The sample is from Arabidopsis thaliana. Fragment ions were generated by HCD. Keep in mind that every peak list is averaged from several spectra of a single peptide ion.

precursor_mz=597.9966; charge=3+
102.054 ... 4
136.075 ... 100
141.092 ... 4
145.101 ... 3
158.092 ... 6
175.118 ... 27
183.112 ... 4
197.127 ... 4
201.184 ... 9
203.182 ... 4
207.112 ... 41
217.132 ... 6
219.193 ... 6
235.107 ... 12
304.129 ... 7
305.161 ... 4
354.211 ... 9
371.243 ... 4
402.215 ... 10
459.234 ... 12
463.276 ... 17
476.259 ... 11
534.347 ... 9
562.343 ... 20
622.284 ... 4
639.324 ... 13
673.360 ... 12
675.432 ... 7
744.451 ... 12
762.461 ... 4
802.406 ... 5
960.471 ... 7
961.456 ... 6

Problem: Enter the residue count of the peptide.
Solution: Residues: 15.

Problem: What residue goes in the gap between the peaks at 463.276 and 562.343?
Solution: Taking the difference yields 99.067, in agreement with valine (V), residue mass 99.068.

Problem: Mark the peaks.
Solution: 175.118 y1 +R, 371.243 y3 +PV, 673.360 y7, 802.406 y8 +E, 463.276 b2 +[iTRAQ8plex]-TG, 562.343 b3 +V, 675.432 b4 +L, 762.461 b5 +S, 158.092 y1-NH3, 354.211 y3-NH3, 744.451 b5-H2O, 534.347 a3, 102.054 immonium E

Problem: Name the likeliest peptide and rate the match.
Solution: [iTRAQ8plex]-TGVLSVEEGASSPVR, probability 99%

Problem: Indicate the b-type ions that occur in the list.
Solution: b2, b3, b4 and b5.

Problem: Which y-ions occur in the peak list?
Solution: y1, y3, y7 and y8.